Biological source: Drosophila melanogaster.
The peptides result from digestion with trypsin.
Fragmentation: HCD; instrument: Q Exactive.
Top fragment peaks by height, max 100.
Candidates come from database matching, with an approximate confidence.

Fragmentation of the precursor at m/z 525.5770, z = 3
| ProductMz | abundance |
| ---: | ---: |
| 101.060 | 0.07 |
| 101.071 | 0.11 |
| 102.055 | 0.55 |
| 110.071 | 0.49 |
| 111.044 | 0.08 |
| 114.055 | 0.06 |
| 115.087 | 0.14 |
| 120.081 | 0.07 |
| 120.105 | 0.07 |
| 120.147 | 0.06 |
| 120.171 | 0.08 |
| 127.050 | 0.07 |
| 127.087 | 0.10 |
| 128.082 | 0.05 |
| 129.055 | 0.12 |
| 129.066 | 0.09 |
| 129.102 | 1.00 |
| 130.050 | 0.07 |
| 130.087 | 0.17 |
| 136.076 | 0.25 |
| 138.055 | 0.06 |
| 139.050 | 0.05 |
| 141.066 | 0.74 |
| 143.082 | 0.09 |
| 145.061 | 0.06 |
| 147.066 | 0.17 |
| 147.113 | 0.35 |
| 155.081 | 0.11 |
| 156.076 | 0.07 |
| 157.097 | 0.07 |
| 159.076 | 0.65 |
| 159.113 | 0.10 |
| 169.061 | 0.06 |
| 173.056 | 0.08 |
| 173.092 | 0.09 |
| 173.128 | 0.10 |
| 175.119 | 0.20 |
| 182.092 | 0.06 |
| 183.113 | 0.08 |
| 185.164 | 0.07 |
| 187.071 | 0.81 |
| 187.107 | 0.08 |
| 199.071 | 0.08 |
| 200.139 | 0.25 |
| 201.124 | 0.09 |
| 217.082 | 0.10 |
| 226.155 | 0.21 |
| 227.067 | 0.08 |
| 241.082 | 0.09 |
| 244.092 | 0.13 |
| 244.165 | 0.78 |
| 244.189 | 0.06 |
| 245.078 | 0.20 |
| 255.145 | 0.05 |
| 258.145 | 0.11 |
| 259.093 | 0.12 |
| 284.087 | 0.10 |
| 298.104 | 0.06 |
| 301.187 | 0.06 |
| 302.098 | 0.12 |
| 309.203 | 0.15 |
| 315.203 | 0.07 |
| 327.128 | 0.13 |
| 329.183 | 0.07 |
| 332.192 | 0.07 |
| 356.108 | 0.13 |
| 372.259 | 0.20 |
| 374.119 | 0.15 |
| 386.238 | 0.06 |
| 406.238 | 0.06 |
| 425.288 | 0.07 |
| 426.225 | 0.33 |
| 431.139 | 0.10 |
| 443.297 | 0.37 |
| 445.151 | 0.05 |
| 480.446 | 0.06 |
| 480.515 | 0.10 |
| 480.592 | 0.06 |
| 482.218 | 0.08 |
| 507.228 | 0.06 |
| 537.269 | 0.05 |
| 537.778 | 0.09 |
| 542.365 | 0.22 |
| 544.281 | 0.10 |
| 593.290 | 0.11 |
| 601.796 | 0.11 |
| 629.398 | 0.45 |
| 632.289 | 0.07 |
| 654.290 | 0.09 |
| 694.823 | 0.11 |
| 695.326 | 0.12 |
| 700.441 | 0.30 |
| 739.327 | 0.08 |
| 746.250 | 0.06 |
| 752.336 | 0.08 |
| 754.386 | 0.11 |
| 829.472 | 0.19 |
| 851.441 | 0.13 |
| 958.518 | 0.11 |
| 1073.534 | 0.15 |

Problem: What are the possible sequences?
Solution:
* ADGEEDEEASVAKPK, 99%

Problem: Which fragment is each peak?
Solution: imm. E 102.055; y1-H2O 129.102; y1-NH3 130.087; y1 147.113; a2 159.076; b2-H2O 169.061; b2 187.071; y2-H2O 226.155; b3 244.092; y2 244.165; internal-ASV 258.145; internal-DGE-H2O 284.087; internal-DGE 302.098; y6 2+ 315.203; internal-ASVA 329.183; internal-EED-H2O 356.108; y3 372.259; internal-EED 374.119; internal-SVAK 386.238; y8-H2O 2+ 406.238; y4-H2O 425.288; internal-DGEE 431.139; y4 443.297; y10 2+ 537.269; y5 542.365; y11-NH3 2+ 593.290; y11 2+ 601.796; y6 629.398; y13 2+ 694.823; y13 2+ isotope 695.326; y7 700.441; b7 746.250; y14 2+ 752.336; y8 829.472; y9 958.518; y10 1073.534